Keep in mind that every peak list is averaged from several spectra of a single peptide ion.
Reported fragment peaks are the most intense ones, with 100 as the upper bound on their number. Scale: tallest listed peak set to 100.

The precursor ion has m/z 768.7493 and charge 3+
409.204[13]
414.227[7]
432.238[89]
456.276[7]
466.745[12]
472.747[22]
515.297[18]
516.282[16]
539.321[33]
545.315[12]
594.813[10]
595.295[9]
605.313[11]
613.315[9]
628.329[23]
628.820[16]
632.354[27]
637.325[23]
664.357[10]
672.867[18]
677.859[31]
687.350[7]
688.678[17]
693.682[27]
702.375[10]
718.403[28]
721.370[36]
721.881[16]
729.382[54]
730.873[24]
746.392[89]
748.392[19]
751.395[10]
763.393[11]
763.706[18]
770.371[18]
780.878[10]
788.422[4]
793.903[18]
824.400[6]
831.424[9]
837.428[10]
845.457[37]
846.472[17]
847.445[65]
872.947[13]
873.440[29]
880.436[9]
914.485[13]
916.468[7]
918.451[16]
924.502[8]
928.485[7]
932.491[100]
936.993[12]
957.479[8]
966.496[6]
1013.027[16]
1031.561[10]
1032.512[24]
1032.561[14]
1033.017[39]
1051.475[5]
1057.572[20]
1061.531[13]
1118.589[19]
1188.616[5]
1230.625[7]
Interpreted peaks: y4+ = 432.238, y5+ +I = 545.315, y6+ +S = 632.354, y7+ +N = 746.392, y8+ +V = 845.457, y9+ +S = 932.491, y9++ = 466.745, y10+ +V = 1031.561, y10++ = 516.282, y11+ +S = 1118.589, y14++ +PLE = 729.382, y15++ +E = 793.903, y18++ +DVI = 957.479, b5+ = 605.313, b6+ +I = 718.403, b7+ +E = 847.445, b8++ +P = 472.747, b9+ +L = 1057.572, b11++ +ES = 637.325, b16++ = 880.436, b17++ +I = 936.993, y4-H2O+ = 414.227, y9-H2O+ = 914.485, y12-NH3+ = 1230.625, y19-NH3++ = 1013.027, b11-H2O++ = 628.329, b11-NH3++ = 628.820, b12-H2O++ = 677.859, b13-H2O++ = 721.370, b17-NH3++ = 928.485, int. KDVI = 456.276, int. PLESVS = 613.315, b13-H2O++ iso1 = 721.881, y8+ iso1 = 846.472
Candidate peptides:
#1 VYKDVIEPLESVSVNSIPTSK | 0.99
Mods: none
Chemical formula: C103H170N24O35
Monoisotopic mass: 2303.2260 Da
Order taken from the database: V1-K3, D4-V5, P18-K21

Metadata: Derived from Zea mays. Note that fragmentation was by CID.